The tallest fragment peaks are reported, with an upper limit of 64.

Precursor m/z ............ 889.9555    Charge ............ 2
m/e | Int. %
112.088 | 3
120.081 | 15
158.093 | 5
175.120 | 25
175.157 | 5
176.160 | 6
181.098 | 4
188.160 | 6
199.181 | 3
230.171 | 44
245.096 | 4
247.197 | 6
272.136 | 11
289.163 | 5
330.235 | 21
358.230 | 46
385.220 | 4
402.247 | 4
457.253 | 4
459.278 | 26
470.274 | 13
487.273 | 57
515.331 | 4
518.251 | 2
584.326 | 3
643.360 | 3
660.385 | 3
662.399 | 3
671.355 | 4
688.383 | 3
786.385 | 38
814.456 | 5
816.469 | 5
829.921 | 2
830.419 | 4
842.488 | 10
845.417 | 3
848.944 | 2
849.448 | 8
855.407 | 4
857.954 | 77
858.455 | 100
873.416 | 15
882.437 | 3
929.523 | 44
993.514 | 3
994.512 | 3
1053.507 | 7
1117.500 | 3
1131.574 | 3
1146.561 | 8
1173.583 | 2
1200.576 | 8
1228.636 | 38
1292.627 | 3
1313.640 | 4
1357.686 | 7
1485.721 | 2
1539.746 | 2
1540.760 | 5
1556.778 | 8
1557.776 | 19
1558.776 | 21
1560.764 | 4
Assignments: 112.088 (imm. R-NH3), 120.081 (imm. F), 158.093 (y1-NH3), 175.120 (y1), 230.171 (whole tag), 272.136 (y2-NH3), 289.163 (y2), 330.235 (a1), 358.230 (b1), 385.220 (y3-NH3), 402.247 (y3), 459.278 (a2), 487.273 (b2), 515.331 (y4), 584.326 (b3), 643.360 (a4), 662.399 (y5), 671.355 (b4), 786.385 (b5), 842.488 (y7-CH4SO), 845.417 (a6), 855.407 (b6-H2O), 857.954 (precursor-CH4SO 2+), 858.455 (precursor-CH4SO 2+ iso1), 873.416 (b6), 929.523 (y8-CH4SO), 993.514 (y8), 994.512 (y8 iso1), 1053.507 (b8-CH4SO), 1117.500 (b8), 1131.574 (y10-CH4SO), 1200.576 (b9-CH4SO), 1228.636 (y11-CH4SO), 1292.627 (y11), 1357.686 (y12-CH4SO)
Proposed peptide: (tmt)-QEPSDSPM(ox)FIINR
Probability correct: 0.99
Elemental formula: C74[13C]4H124N19[15N]O25S
Cleavages seen: 11 of 12
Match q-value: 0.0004
Residues the ladder does not order: P7-M8

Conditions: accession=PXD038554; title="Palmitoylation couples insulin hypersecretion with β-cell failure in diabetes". The sample was sourced from Mus musculus. Sample conditions: material: pancreatic islets; extract: acyl-RAC palmitoylated protein enrichment. enzyme=trypsin. For these measurements the instrument was Q Exactive HF.